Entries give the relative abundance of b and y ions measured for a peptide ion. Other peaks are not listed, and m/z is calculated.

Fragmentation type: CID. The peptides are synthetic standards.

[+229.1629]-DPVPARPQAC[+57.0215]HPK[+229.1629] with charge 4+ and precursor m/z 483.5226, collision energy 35
- 237.168  35 [y2^2+]
- 257.478  3 [y4^3+]
- 305.697  3 [y3^2+]
- 345.197  45 [b1]
- 376.276  19 [y1]
- 433.258  6 [b6^2+]
- 442.250  9 [b2]
- 464.257  23 [y10^3+]
- 473.328  69 [y2]
- 486.921  7 [b11^3+]
- 529.631  68 [y12^3+]
- 533.787  6 [y7^2+]
- 541.318  9 [b3]
- 545.814  2 [b8^2+]
- 581.333  13 [b9^2+]
- 610.387  1 [y3]
- 638.371  1 [b4]
- 647.356  10 [y9^2+]
- 661.348  100 [b10^2+]
- 695.882  48 [y10^2+]
- 729.877  54 [b11^2+]

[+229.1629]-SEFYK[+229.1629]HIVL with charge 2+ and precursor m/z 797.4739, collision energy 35
- 317.202  1 [b1]
- 446.245  6 [b2]
- 481.313  2 [y4]
- 557.321  10 [b5^2+]
- 593.313  3 [b3]
- 625.850  66 [b6^2+]
- 682.392  80 [b7^2+]
- 731.927  100 [b8^2+]
- 756.377  4 [b4]
- 838.571  4 [y5]
- 1001.635  3 [y6]
- 1113.635  5 [b5]
- 1148.703  5 [y7]
- 1250.693  1 [b6]
- 1277.745  2 [y8]

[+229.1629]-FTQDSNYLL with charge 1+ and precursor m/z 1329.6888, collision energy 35
- 377.239  1 [b1]
- 478.286  3 [b2]
- 606.345  7 [b3]
- 721.372  59 [b4]
- 808.404  9 [b5]
- 922.447  38 [b6]
- 1085.510  89 [b7]
- 1198.594  100 [b8]

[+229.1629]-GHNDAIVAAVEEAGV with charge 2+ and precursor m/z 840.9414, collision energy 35
- 375.187  1 [y4]
- 424.251  2 [b2]
- 468.759  11 [b7^2+]
- 504.230  32 [y5]
- 538.294  2 [b3]
- 539.796  60 [b9^2+]
- 589.330  30 [b10^2+]
- 603.298  5 [y6]
- 653.320  36 [b4]
- 653.851  12 [b11^2+]
- 674.336  4 [y7]
- 697.849  2 [y14^2+]
- 718.373  100 [b12^2+]
- 724.358  17 [b5]
- 745.373  14 [y8]
- 753.891  71 [b13^2+]
- 782.402  67 [b14^2+]
- 936.510  21 [b7]
- 957.525  1 [y10]
- 1007.547  21 [b8]
- 1078.584  24 [b9]
- 1177.653  28 [b10]
- 1306.695  6 [b11]

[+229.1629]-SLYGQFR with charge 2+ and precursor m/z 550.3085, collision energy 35
- 175.119  15 [y1]
- 317.202  26 [b1]
- 322.187  8 [y2]
- 335.669  2 [y5^2+]
- 392.211  1 [y6^2+]
- 430.286  42 [b2]
- 450.246  12 [y3]
- 507.267  46 [y4]
- 593.350  53 [b3]
- 650.371  24 [b4]
- 670.331  34 [y5]
- 778.430  100 [b5]
- 783.415  29 [y6]
- 925.498  39 [b6]

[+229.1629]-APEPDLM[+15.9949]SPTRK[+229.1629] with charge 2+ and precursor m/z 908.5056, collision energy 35
- 301.207  29 [b1]
- 376.276  14 [y1]
- 398.260  1 [b2]
- 527.303  44 [b3]
- 532.377  3 [y2]
- 539.318  18 [y7^2+]
- 596.831  1 [y8^2+]
- 633.424  12 [y3]
- 645.358  25 [y9^2+]
- 709.879  3 [y10^2+]
- 720.871  8 [b11^2+]
- 730.477  14 [y4]
- 739.382  100 [b5]
- 758.406  70 [y11^2+]
- 817.509  11 [y5]
- 852.466  6 [b6]
- 964.545  3 [y6]
- 999.502  2 [b7]
- 1077.629  57 [y7]
- 1086.534  2 [b8]
- 1284.634  1 [b10]
- 1289.708  27 [y9]
- 1440.735  5 [b11]
- 1515.804  35 [y11]

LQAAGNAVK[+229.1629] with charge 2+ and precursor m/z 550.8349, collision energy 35
- 242.150  19 [b2]
- 313.187  20 [b3]
- 359.226  2 [y5^2+]
- 376.276  100 [y1]
- 384.224  10 [b4]
- 394.745  1 [y6^2+]
- 430.264  23 [y7^2+]
- 441.246  7 [b5]
- 475.344  76 [y2]
- 494.293  15 [y8^2+]
- 546.381  7 [y3]
- 626.326  29 [b7]
- 660.424  18 [y4]
- 717.446  42 [y5]
- 725.394  17 [b8]
- 788.483  28 [y6]
- 859.520  50 [y7]

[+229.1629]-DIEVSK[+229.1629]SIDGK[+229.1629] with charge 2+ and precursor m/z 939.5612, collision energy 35
- 345.197  12 [b1]
- 376.276  15 [y1]
- 433.297  82 [y2]
- 458.281  6 [b2]
- 548.324  8 [y3]
- 553.353  3 [y6^2+]
- 565.845  3 [b6^2+]
- 587.324  18 [b3]
- 596.869  5 [y7^2+]
- 609.361  3 [b7^2+]
- 646.403  16 [y8^2+]
- 661.408  4 [y4]
- 665.903  3 [b8^2+]
- 686.392  10 [b4]
- 710.924  7 [y9^2+]
- 723.416  59 [b9^2+]
- 748.440  17 [y5]
- 767.466  92 [y10^2+]
- 773.424  6 [b5]
- 1105.698  9 [y6]
- 1130.682  12 [b6]
- 1192.730  17 [y7]
- 1217.714  5 [b7]
- 1291.799  10 [y8]
- 1330.798  7 [b8]
- 1420.841  6 [y9]
- 1445.825  100 [b9]
- 1502.847  4 [b10]
- 1533.925  9 [y10]

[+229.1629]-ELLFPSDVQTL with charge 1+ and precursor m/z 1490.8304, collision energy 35
- 472.297  16 [b2]
- 585.381  46 [b3]
- 732.449  95 [b4]
- 759.388  15 [y7]
- 829.502  4 [b5]
- 906.457  13 [y8]
- 916.534  6 [b6]
- 1019.541  2 [y9]
- 1031.561  100 [b7]
- 1130.630  41 [b8]
- 1132.625  4 [y10]
- 1258.688  43 [b9]
- 1359.736  33 [b10]

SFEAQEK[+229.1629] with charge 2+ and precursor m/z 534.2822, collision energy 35
- 235.108  29 [b2]
- 352.711  2 [y4^2+]
- 364.150  26 [b3]
- 376.276  88 [y1]
- 417.232  28 [y5^2+]
- 435.187  33 [b4]
- 490.766  5 [y6^2+]
- 505.318  100 [y2]
- 563.246  21 [b5]
- 633.377  70 [y3]
- 692.289  32 [b6]
- 704.414  55 [y4]
- 833.457  17 [y5]

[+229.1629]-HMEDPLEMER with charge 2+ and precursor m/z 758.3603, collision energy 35
- 339.168  2 [y5^2+]
- 367.229  5 [b1]
- 420.200  2 [b5^2+]
- 435.202  7 [y3]
- 476.742  1 [b6^2+]
- 498.270  5 [b2]
- 541.263  5 [b7^2+]
- 627.312  7 [b3]
- 671.304  2 [b9^2+]
- 742.339  100 [b4]
- 774.381  99 [y6]
- 889.408  5 [y7]
- 952.476  2 [b6]
- 1018.451  4 [y8]
- 1081.519  6 [b7]
- 1149.491  8 [y9]
- 1212.559  1 [b8]
- 1341.602  5 [b9]

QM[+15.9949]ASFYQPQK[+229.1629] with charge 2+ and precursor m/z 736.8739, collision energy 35
- 276.101  1 [b2]
- 347.138  1 [b3]
- 376.276  10 [y1]
- 446.758  1 [y5^2+]
- 504.334  3 [y2]
- 520.292  1 [y6^2+]
- 563.808  14 [y7^2+]
- 581.239  2 [b5]
- 599.327  5 [y8^2+]
- 601.387  100 [y3]
- 672.845  7 [y9^2+]
- 729.446  4 [y4]
- 744.302  2 [b6]
- 872.361  13 [b7]
- 892.509  15 [y5]
- 1039.577  5 [y6]
- 1097.472  3 [b9]
- 1126.609  4 [y7]
- 1197.646  7 [y8]

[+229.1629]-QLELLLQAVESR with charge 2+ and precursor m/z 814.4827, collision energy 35
- 262.151  6 [y2]
- 358.229  11 [b1]
- 391.194  2 [y3]
- 458.267  1 [y8^2+]
- 471.313  7 [b2]
- 490.262  3 [y4]
- 561.299  6 [y5]
- 600.355  15 [b3]
- 635.872  100 [y11^2+]
- 689.358  4 [y6]
- 713.440  13 [b4]
- 802.442  7 [y7]
- 826.524  10 [b5]
- 915.526  8 [y8]
- 939.608  8 [b6]
- 1028.610  11 [y9]
- 1067.666  5 [b7]
- 1138.703  5 [b8]
- 1157.652  8 [y10]
- 1237.772  6 [b9]
- 1270.737  15 [y11]
- 1366.814  8 [b10]
- 1453.846  2 [b11]